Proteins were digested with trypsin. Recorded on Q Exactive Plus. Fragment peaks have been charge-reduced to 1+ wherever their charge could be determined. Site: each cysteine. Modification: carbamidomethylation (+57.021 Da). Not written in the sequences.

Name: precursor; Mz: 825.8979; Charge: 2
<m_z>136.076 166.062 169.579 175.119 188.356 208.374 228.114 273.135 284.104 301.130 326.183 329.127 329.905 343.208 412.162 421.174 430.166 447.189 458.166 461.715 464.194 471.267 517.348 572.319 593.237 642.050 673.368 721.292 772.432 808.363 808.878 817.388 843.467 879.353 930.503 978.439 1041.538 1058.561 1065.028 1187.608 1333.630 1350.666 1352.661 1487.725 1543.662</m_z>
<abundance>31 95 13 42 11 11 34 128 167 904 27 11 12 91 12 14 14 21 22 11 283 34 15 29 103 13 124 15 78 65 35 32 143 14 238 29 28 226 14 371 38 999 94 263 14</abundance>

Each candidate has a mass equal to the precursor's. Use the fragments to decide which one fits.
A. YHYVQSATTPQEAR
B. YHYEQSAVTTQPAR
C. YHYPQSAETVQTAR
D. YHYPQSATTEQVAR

B, which is YHYEQSAVTTQPAR. Matched b and y ions per candidate: 6 for A, 18 for B, 6 for C and 6 for D.

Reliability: very strong
Peak assignments:
ion	m/z
Y immonium	136.076
y1	175.119
a2	273.135
b2	301.130
y3-NH3	326.183
y3	343.208
int(YEQ)	421.174
b3	464.194
y4	471.267
y5	572.319
b4	593.237
y6	673.368
b5	721.292
y7	772.432
precursor-NH3^2	817.388
y8	843.467
b7	879.353
y9	930.503
b8	978.439
y10-NH3	1041.538
y10	1058.561
y11	1187.608
y12-NH3	1333.630
y12	1350.666
y13	1487.725